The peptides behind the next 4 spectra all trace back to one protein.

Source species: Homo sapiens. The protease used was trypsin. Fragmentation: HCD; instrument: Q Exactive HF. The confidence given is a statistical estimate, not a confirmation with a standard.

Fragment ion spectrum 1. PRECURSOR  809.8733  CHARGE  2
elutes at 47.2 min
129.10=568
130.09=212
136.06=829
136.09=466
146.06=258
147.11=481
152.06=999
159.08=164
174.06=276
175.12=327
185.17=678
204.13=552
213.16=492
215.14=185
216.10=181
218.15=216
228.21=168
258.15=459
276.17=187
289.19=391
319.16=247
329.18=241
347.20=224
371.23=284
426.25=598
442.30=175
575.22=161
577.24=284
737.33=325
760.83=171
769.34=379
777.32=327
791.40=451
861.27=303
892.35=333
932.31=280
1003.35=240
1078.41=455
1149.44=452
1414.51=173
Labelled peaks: y1-H2O 129.10, y1-NH3 130.09, y1 147.11, a2 185.17, b2 213.16, y2 218.15, int(TGV) 258.15, y3 289.19, int(TGVA) 329.18, b4 371.23, y4 426.25, y11^2 575.22, y5 577.24, y7 777.32, y8 892.35, y10 1078.41, y11 1149.44
Peptide call: VLTGVAGEDAEC(+47.98)HAAK (90%)

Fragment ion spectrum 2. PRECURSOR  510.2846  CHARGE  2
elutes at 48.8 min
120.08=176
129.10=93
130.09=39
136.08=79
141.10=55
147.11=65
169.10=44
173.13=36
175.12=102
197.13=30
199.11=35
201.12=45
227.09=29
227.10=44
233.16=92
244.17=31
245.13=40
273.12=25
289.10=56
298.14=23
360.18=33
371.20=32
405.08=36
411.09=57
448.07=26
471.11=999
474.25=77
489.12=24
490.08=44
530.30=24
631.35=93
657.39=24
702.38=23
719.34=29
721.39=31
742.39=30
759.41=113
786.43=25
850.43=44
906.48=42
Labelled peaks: imm(F) 120.08, y1 175.12, a2 233.16, b3-H2O 371.20, y4 530.30, y5 631.35, y6-NH3 742.39, y6 759.41, y7 906.48
Peptide call: IFQTIQNR (99%)

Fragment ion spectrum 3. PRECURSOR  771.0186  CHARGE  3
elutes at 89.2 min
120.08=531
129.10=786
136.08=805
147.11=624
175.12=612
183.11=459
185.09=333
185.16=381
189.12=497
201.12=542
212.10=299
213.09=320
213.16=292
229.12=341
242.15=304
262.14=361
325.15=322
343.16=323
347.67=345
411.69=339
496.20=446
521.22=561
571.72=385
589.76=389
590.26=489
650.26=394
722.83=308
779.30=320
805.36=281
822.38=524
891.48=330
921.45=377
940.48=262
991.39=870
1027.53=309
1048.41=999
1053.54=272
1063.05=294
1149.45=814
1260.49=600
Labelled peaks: imm(F) 120.08, y1-H2O 129.10, y1 147.11, int(PD-CO) 185.09, int(VI-CO) 185.16, int(PD) 213.09, int(VI) 213.16, int(IQ) 242.15, y2 262.14, y9^2 496.20, y5 521.22, y6 650.26, y7 779.30, b7-NH3 805.36, b7 822.38, b8 921.45, y9 991.39, y10 1048.41, y11 1149.45, y12-NH3 1260.49
Peptide call: LAM(+15.99)TFNQVIQTGPDEEGSDDK (99%)

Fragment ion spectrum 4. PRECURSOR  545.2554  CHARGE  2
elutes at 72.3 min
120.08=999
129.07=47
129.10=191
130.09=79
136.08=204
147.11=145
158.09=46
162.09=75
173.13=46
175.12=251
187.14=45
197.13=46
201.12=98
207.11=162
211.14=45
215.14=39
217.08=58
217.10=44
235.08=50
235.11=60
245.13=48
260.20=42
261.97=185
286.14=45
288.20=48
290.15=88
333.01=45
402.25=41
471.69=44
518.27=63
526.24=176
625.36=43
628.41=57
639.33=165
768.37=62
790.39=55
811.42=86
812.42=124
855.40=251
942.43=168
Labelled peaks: imm(F) 120.08, imm(Y) 136.08, y1-NH3 158.09, y1 175.12, a2 207.11, int(SE) 217.08, b2-H2O 217.10, b2 235.11, y4 526.24, y5 639.33, y6 768.37, y7 855.40, y8 942.43
Peptide call: FSSELGYMR (99%)

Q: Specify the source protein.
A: Importin-7 (IPO7, O95373).

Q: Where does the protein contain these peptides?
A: FSSELGYMR (465-473), LAMTFNQVIQTGPDEEGSDDK (584-604), VLTGVAGEDAECHAAK (725-740), IFQTIQNR (965-972).

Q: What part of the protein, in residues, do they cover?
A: In residues: 54 of 1038, or 5%.